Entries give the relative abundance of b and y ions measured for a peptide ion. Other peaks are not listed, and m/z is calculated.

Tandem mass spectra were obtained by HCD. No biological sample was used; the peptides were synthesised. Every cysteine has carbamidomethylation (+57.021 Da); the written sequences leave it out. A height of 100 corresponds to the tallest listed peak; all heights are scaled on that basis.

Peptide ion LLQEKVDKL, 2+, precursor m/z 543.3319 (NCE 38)
132.102 = 41 [y1]
227.175 = 88 [b2]
260.197 = 91 [y2]
355.234 = 36 [b3]
375.224 = 84 [y3]
430.248 = 38 [y7++]
474.292 = 52 [y4]
477.785 = 9 [b8++]
484.277 = 14 [b4]
486.790 = 61 [y8++]
602.387 = 96 [y5]
612.372 = 7 [b5]
731.430 = 99 [y6]
826.467 = 23 [b7]
859.488 = 100 [y7]
954.562 = 12 [b8]
972.572 = 64 [y8]

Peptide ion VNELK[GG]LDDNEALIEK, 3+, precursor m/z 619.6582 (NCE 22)
147.113 = 10 [y1]
214.119 = 68 [b2]
276.155 = 24 [y2]
343.161 = 43 [b3]
349.695 = 3 [b5++]
389.239 = 21 [y3]
406.237 = 3 [b6++]
408.727 = 5 [y7++]
456.245 = 18 [b4]
463.751 = 14 [b7++]
466.240 = 5 [y8++]
502.324 = 21 [y4]
521.264 = 8 [b8++]
523.754 = 7 [y9++]
573.361 = 50 [y5]
578.286 = 4 [b9++]
580.296 = 30 [y10++]
642.807 = 12 [b10++]
678.326 = 6 [b11++]
698.383 = 18 [b5]
701.365 = 85 [y11++]
734.868 = 4 [b12++]
757.907 = 75 [y12++]
811.467 = 8 [b6]
816.446 = 19 [y7]
822.428 = 100 [y13++]
855.931 = 7 [b14++]
879.449 = 93 [y14++]
926.494 = 4 [b7]
931.473 = 23 [y8]
1041.521 = 2 [b8]
1046.500 = 27 [y9]
1159.584 = 17 [y10]
1401.722 = 2 [y11]
1468.728 = 1 [b12]

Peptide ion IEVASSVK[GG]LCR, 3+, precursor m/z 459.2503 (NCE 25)
175.119 = 26 [y1]
243.134 = 95 [b2]
335.150 = 38 [y2]
342.202 = 11 [b3]
345.689 = 39 [y4++]
395.224 = 22 [y5++]
413.239 = 7 [b4]
438.740 = 21 [y6++]
448.234 = 76 [y3]
482.256 = 61 [y7++]
500.271 = 8 [b5]
517.774 = 57 [y8++]
567.308 = 100 [y9++]
587.304 = 17 [b6]
631.830 = 50 [y10++]
690.372 = 78 [y4]
789.440 = 18 [y5]
876.472 = 23 [y6]
928.510 = 4 [b8]
963.504 = 31 [y7]
1034.541 = 15 [y8]

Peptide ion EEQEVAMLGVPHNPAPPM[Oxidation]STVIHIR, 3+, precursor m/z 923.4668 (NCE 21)
516.194 = 8 [b4]
583.821 = 92 [y10++]
615.262 = 17 [b5]
686.299 = 17 [b6]
801.883 = 17 [b15++]
817.340 = 17 [b7]
841.943 = 83 [y15++]
891.478 = 25 [y16++]
919.988 = 100 [y17++]
930.424 = 25 [b8]
976.530 = 33 [y18++]
987.445 = 17 [b9]
1042.051 = 33 [y19++]
1077.569 = 67 [y20++]
1086.514 = 17 [b10]
1127.103 = 17 [y21++]
1166.635 = 25 [y10]
1602.758 = 17 [b15]

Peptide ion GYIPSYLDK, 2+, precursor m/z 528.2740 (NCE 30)
147.113 = 3 [y1]
221.092 = 27 [b2]
262.140 = 5 [y2]
334.176 = 4 [b3]
361.690 = 17 [y6++]
375.224 = 4 [y3]
418.232 = 4 [y7++]
538.287 = 4 [y4]
625.319 = 7 [y5]
722.372 = 100 [y6]
835.456 = 9 [y7]

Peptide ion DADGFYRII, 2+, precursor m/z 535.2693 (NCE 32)
132.102 = 28 [y1]
187.071 = 54 [b2]
245.186 = 16 [y2]
302.098 = 11 [b3]
356.213 = 7 [y5++]
359.120 = 7 [b4]
401.287 = 15 [y3]
564.350 = 82 [y4]
711.419 = 26 [y5]
768.440 = 97 [y6]
825.353 = 15 [b7]
883.467 = 100 [y7]

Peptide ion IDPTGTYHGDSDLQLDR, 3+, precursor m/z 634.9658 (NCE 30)
175.119 = 16 [y1]
229.118 = 32 [b2]
290.146 = 4 [y2]
403.230 = 9 [y3]
531.289 = 12 [y4]
572.749 = 1 [b11++]
578.273 = 20 [y10++]
644.373 = 16 [y5]
659.805 = 6 [y11++]
710.329 = 5 [y12++]
738.839 = 46 [y13++]
759.400 = 4 [y6]
789.363 = 65 [y14++]
837.890 = 100 [y15++]
846.432 = 11 [y7]
895.403 = 16 [y16++]
961.458 = 6 [y8]
1018.480 = 29 [y9]
1144.491 = 2 [b11]
1155.539 = 12 [y10]
1318.602 = 2 [y11]

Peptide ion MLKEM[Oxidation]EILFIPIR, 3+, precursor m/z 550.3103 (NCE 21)
193.132 = 4 [y3++]
245.132 = 8 [b2]
249.674 = 4 [y4++]
323.208 = 8 [y5++]
379.750 = 12 [y6++]
385.256 = 72 [y3]
389.677 = 8 [b6++]
446.219 = 44 [b7++]
498.340 = 36 [y4]
502.761 = 36 [b8++]
576.296 = 28 [b9++]
632.838 = 8 [b10++]
645.408 = 100 [y5]
702.900 = 16 [y11++]
758.492 = 56 [y6]
778.347 = 20 [b6]
891.431 = 32 [b7]
1004.516 = 16 [b8]
1151.584 = 12 [b9]

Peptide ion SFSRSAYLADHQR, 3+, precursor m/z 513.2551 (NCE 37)
175.119 = 41 [y1]
220.622 = 26 [y3++]
235.108 = 6 [b2]
278.135 = 11 [y4++]
303.178 = 25 [y2]
313.654 = 9 [y5++]
318.659 = 4 [b6++]
370.196 = 4 [y6++]
440.236 = 100 [y3]
478.241 = 10 [b4]
555.263 = 43 [y4]
565.273 = 13 [b5]
618.294 = 4 [b11++]
626.300 = 81 [y5]
636.310 = 56 [b6]
652.329 = 30 [y11++]
725.863 = 9 [y12++]
739.385 = 24 [y6]
799.373 = 92 [b7]
902.448 = 5 [y7]
912.457 = 18 [b8]
983.495 = 2 [b9]
1098.521 = 11 [b10]

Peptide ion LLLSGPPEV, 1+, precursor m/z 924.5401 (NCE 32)
227.175 = 8 [b2]
340.259 = 1 [b3]
344.182 = 22 [y3]
441.234 = 100 [y4]
498.256 = 12 [y5]
585.288 = 3 [y6]
698.372 = 2 [y7]

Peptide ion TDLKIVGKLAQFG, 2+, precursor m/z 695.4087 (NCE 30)
217.082 = 47 [b2]
223.108 = 41 [y2]
330.166 = 19 [b3]
351.166 = 22 [y3]
410.240 = 6 [y8++]
422.203 = 9 [y4]
458.261 = 38 [b4]
484.811 = 3 [b9++]
520.329 = 6 [b10++]
530.829 = 41 [y10++]
535.287 = 6 [y5]
571.345 = 91 [b5]
584.358 = 25 [b11++]
587.371 = 19 [y11++]
657.893 = 19 [b12++]
663.382 = 16 [y6]
670.413 = 66 [b6]
720.404 = 88 [y7]
727.435 = 16 [b7]
819.472 = 100 [y8]
855.530 = 12 [b8]
932.556 = 84 [y9]
968.614 = 22 [b9]
1039.651 = 25 [b10]
1060.651 = 25 [y10]
1167.710 = 12 [b11]

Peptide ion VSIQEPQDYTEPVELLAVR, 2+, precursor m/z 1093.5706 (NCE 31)
175.119 = 9 [y1]
187.108 = 6 [b2]
274.187 = 4 [y2]
300.192 = 3 [b3]
345.224 = 13 [y3]
428.250 = 10 [b4]
458.309 = 9 [y4]
557.293 = 12 [b5]
571.393 = 12 [y5]
700.435 = 6 [y6]
799.504 = 1 [y7]
815.428 = 28 [y14++]
896.556 = 62 [y8]
1025.599 = 17 [y9]
1060.495 = 1 [b9]
1126.647 = 31 [y10]
1289.710 = 26 [y11]
1404.737 = 19 [y12]
1532.796 = 5 [y13]
1629.848 = 100 [y14]
1758.891 = 11 [y15]
1886.949 = 1 [y16]